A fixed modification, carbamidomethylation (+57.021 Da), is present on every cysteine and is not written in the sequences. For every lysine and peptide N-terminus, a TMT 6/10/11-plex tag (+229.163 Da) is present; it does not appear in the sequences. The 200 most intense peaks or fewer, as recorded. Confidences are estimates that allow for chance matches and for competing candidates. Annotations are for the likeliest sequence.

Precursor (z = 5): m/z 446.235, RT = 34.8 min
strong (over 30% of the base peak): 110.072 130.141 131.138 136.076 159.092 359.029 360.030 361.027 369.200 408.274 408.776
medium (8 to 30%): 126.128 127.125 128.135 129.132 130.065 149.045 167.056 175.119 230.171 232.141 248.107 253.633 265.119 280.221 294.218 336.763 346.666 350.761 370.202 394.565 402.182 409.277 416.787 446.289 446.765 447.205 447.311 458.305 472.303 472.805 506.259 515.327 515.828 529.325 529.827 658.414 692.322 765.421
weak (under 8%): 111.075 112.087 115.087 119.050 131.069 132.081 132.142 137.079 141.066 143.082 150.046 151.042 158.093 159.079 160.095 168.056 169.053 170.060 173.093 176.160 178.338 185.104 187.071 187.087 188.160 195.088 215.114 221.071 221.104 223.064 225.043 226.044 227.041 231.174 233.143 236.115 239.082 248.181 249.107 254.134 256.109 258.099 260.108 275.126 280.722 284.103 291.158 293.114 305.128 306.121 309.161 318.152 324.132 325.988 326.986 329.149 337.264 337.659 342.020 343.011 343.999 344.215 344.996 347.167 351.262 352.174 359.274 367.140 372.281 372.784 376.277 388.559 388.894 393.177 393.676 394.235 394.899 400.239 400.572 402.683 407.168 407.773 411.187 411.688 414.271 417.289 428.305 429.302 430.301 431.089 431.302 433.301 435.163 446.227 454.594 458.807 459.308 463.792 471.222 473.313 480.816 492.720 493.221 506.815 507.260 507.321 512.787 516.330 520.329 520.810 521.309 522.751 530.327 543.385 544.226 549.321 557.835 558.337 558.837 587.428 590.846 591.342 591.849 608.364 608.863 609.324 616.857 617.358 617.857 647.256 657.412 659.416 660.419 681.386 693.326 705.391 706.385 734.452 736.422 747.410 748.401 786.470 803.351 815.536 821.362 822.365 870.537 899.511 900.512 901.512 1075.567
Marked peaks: 110.072 -> Imm-H | 111.075 -> Imm-H M+1 | 112.087 -> Imm-R-NH3 | 126.128 -> reporter ion | 127.125 -> reporter ion | 128.135 -> reporter ion | 129.132 -> reporter ion | 130.141 -> reporter ion | 131.138 -> reporter ion | 132.142 -> reporter ion M+1 | 136.076 -> Imm-Y | 137.079 -> Imm-Y M+1 | 158.093 -> y1-NH3 | 159.092 -> Imm-W | 160.095 -> Imm-W M+1 | 175.119 -> y1 | 185.104 -> y3^2 | 187.071 -> EG internal | 195.088 -> HG internal | 215.114 -> y2-NH3 | 230.171 -> tag ion | 231.174 -> tag ion M+1 | 232.141 -> y2 | 233.143 -> y2 M+1 | 253.633 -> y4^2 | 254.134 -> y4^2 M+1 | 265.119 -> YE-CO internal | 275.126 -> HH internal | 293.114 -> YE internal | 294.218 -> b1^2 | 306.121 -> GEH-H2O internal | 318.152 -> y5^2 | 324.132 -> GEH internal | 337.659 -> y6-H2O^2 | 346.666 -> y6^2 | 347.167 -> y6^2 M+1 | 350.761 -> b2^2 | 351.262 -> b2^2 M+1 | 352.174 -> y3-NH3 | 369.200 -> y3 | 370.202 -> y3 M+1 | 402.182 -> y7-H2O^2 | 402.683 -> y7-H2O^2 M+1 | 408.274 -> b3^2 | 408.776 -> b3^2 M+1 | 409.277 -> b3^2 M+2 | 411.187 -> y7^2 | 411.688 -> y7^2 M+1 | 463.792 -> b4-NH3^2 | 471.222 -> IDQN internal | 472.303 -> b4^2 | 472.805 -> b4^2 M+1 | 492.720 -> y8^2 | 493.221 -> y8^2 M+1 | 506.259 -> y4 | 507.260 -> y4 M+1 | 520.810 -> b5-NH3^2 | 521.309 -> b5-NH3^2 M+1 | 529.325 -> b5^2 | 529.827 -> b5^2 M+1 | 530.327 -> b5^2 M+2 | 587.428 -> b1 | 692.322 -> y6 | 693.326 -> y6 M+1 | 803.351 -> y7-H2O | 815.536 -> b3 | 821.362 -> y7 | 822.365 -> y7 M+1
Peptide matches:
1. KIDQNWYEGEHHGR, high
Calculated monoisotopic mass: 2226.1336 Da
Intensity explained: 52%
Backbone bonds with an ion: 13 of 13
Protein match: Sorbin and SH3 domain-containing protein 2 (SORBS2, O94875)
Residues: 895-908
Protein's organism: Homo sapiens

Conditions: Origin (species): Homo sapiens. The sample: material: lower extremity artery. enzyme=trypsin. Fragment spectra were generated by HCD and measured on TripleTOF 5600.